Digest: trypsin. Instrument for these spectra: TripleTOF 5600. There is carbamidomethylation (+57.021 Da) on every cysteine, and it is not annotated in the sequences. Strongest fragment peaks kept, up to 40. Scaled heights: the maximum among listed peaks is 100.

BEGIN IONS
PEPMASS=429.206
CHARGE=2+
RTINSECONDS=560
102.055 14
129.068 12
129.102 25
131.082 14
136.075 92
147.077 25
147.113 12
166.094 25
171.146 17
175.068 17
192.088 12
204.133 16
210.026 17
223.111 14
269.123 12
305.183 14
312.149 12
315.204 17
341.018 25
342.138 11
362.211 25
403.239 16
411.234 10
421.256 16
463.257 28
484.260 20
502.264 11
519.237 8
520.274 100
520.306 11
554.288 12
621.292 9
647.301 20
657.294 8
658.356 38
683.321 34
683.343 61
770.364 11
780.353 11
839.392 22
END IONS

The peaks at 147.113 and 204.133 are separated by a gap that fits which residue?
With a residue mass of 57.021, glycine (G) matches the gap of 57.020.

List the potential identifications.
1) SSYGTGTGK: probable

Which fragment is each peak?
y6: 520.274
immonium Y: 136.075
y7: 683.343
y5: 463.257
y1-H2O: 129.102
a2: 147.077
b2: 175.068
y2: 204.133
y3: 305.183
y1: 147.113
y6-H2O: 502.264
y8: 770.364